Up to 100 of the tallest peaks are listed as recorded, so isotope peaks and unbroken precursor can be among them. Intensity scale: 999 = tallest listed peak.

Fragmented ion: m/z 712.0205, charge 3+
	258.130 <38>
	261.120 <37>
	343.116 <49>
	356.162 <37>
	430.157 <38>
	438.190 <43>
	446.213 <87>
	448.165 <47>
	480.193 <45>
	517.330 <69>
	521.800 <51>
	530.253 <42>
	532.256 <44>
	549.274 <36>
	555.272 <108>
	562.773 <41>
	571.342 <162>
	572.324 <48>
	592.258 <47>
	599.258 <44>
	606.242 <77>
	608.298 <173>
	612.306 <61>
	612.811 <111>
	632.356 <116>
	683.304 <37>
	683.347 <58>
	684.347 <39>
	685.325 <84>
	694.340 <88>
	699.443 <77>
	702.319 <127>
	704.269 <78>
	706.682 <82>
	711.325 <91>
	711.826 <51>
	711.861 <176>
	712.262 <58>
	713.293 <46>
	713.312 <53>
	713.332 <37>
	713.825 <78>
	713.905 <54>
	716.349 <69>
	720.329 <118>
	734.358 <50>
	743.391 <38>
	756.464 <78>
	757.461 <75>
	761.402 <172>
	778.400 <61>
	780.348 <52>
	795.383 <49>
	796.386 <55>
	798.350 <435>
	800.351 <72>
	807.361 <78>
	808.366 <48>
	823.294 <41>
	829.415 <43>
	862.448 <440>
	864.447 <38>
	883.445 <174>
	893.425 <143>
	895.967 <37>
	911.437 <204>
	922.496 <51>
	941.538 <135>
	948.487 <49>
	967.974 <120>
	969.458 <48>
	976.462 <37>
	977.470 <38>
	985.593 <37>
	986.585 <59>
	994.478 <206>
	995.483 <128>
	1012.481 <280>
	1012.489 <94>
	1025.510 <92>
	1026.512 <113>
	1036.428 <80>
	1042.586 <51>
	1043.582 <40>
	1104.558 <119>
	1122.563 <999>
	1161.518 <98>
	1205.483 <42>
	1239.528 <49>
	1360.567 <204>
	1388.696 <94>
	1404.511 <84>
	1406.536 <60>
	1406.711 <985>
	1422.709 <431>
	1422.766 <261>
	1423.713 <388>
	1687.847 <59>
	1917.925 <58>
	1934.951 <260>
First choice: AQM(ox)VHQSLTPYTEDLKEK [99%]
Modified residues: oxidation on M3 | Formula: C92H148N24O32S | Monoisotopic mass: 2133.0412 Da | Error: -0.7 ppm | Matched intensity: 48% | Backbone bonds with an ion: 12 of 17 | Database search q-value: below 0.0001
Annotated peaks:
y4 517.330
y5 +D 632.356
y6 +E 761.402
y7 +T 862.448
y8 +Y 1025.510
y9 +P 1122.563
y10 2+ +T 612.306
y16 1934.951
y16 2+ 967.974
b4 446.213
b6 2+ +HQ 356.162
b7 +S 798.350
b8 +L 911.437
b9 +T 1012.489
b10 2+ +P 555.272
b17 2+ 994.478
y6-H2O 743.391
y9-H2O 1104.558
y12-NH3 1406.711
y16-NH3 1917.925
b7-CH4SO 734.358
b7-H2O 780.348
b8-H2O 893.425
b9-CH4SO 948.487
b14-H2O 2+ 800.351
a8 883.445
internal-PY 261.120
internal-PYTED 606.242
y8 13C 1026.512

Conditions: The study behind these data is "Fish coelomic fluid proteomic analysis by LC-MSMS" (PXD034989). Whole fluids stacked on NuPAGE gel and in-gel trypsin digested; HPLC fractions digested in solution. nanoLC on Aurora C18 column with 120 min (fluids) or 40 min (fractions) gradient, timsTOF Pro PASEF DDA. The proteins were cleaved with trypsin. Instrument of acquisition: timsTOF Pro.